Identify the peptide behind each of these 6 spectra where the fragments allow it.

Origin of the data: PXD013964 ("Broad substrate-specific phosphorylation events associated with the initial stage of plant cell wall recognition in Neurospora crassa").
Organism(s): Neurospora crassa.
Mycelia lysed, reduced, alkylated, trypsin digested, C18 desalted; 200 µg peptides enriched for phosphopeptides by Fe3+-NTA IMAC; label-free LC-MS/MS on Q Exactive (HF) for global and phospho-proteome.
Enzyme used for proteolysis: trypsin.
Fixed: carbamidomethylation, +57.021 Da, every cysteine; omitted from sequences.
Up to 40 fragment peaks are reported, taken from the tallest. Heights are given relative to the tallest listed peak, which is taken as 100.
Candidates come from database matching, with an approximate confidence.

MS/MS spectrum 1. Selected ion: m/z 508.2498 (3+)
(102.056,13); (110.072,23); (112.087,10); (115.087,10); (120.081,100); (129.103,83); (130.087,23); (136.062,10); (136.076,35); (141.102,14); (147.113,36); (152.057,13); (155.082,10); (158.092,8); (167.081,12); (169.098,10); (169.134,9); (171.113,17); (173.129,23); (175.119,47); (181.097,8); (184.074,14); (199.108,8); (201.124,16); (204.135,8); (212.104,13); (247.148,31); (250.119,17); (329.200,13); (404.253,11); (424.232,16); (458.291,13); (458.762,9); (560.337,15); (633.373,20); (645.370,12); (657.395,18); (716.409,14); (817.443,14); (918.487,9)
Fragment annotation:
y1	147.11
y4	404.25
y6	560.34
y7	657.40
y7²⁺	329.20
y1-H2O	129.10
y1-NH3	130.09
a2	250.12
immonium E	102.06
immonium Y	136.08
Putative peptide: NYSKEEDPGVASVK (90%)

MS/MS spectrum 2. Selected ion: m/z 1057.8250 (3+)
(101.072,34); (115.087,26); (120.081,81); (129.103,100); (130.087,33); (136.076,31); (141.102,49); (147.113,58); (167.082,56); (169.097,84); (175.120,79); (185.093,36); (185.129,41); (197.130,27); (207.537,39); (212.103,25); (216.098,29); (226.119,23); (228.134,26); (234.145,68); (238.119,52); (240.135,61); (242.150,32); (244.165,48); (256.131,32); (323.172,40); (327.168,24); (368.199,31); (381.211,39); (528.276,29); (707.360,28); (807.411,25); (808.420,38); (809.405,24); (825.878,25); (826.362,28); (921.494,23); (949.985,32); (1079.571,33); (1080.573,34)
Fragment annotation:
y1	147.11
y2	234.15
y3	381.21
y4	528.28
b2	185.13
y1-H2O	129.10
y1-NH3	130.09
y4-NH3²⁺	256.13
y15-H3PO4²⁺	825.88
b10-H2O	1079.57
b10-NH3	1080.57
internal AAP	240.14
internal PSAA	327.17
immonium Q	101.07
immonium F	120.08
Putative peptide: IAIQTLQNTNPSAAPAAQNNLS(ph)DDDFFSK (60%)

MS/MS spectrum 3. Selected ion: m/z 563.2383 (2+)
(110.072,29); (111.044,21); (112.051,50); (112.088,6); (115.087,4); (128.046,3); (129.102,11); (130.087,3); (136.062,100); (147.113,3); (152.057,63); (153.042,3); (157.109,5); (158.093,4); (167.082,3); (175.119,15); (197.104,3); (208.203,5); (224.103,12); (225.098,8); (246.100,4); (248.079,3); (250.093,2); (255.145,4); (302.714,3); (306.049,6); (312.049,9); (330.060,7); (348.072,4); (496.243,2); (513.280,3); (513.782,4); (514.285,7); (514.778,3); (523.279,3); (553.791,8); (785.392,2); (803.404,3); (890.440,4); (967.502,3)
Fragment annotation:
y1	175.12
b2	225.10
y1-H2O	157.11
y1-NH3	158.09
y9-H3PO4	803.40
y10-H3PO4	890.44
a2	197.10
immonium H	110.07
immonium R-NH3	112.09
Putative peptide: HSS(ph)SSGSLAGR (25%) / HSSS(ph)SGSLAGR (25%) / HSSSS(ph)GSLAGR (20%) / HSSSSGS(ph)LAGR (20%)

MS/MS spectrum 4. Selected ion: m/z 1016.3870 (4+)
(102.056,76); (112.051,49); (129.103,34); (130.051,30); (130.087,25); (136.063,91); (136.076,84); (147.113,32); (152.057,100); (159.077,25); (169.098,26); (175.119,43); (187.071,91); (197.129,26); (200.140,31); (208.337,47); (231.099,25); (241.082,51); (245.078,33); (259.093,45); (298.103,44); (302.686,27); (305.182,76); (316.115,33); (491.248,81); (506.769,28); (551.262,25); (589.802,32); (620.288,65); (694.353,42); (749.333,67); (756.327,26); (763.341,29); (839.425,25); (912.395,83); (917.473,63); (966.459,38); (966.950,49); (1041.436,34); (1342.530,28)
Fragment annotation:
y1	147.11
y3	305.18
y5	491.25
y6	620.29
y7	749.33
y8	912.40
y9	1041.44
y12	1342.53
b2	231.10
y1-H2O	129.10
y1-NH3	130.09
b7-H3PO4	763.34
a1	102.06
internal GEE-H2O	298.10
internal GEE	316.12
immonium Y	136.08
Putative peptide: ETPTS(ph)HQPEAQDDVSMADAGEEGEEGDEEYEEGEGTK (45%) / ETPT(ph)SHQPEAQDDVSMADAGEEGEEGDEEYEEGEGTK (30%) / ET(ph)PTSHQPEAQDDVSMADAGEEGEEGDEEYEEGEGTK (5%) / ETPTSHQPEAQDDVS(ph)MADAGEEGEEGDEEYEEGEGTK (5%)

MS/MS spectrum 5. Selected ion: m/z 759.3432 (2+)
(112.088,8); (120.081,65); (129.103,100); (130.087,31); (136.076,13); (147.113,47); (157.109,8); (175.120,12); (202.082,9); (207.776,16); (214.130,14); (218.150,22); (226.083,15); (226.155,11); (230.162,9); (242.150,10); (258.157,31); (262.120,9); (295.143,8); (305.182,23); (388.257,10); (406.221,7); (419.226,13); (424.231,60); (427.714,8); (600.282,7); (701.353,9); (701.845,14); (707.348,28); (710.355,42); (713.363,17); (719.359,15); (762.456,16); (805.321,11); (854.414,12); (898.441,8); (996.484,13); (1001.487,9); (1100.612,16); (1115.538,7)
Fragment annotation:
y1	147.11
y2	218.15
y3	305.18
y4	419.23
y6	713.36
y9	996.48
b2	258.16
b7	805.32
y1-H2O	129.10
y1-NH3	130.09
b4-H3PO4	424.23
b7-H3PO4	707.35
b8-H3PO4	854.41
b8-H3PO4²⁺	427.71
b9-H3PO4	1001.49
b10-H3PO4	1115.54
a2	230.16
p-H3PO4²⁺	710.36
internal NS	202.08
internal FN	262.12
internal FF	295.14
immonium R-NH3	112.09
immonium F	120.08
Putative peptide: RTPS(ph)PADFFNSAK (98%)

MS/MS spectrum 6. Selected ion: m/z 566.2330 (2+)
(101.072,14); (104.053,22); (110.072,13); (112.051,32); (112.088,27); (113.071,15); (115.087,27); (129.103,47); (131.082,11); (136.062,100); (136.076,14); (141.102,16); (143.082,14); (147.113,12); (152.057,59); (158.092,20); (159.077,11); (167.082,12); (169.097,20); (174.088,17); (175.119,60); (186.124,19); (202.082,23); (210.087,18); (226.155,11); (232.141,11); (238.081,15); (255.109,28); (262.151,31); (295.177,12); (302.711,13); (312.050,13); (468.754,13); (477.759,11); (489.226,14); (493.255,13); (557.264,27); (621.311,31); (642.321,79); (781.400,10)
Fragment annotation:
y1	175.12
y2	232.14
y4	493.26
y5	621.31
b2	159.08
y1-NH3	158.09
a2	131.08
immonium Q	101.07
immonium R-NH3	112.09
Putative peptide: GTS(ph)GQQNFGR (95%)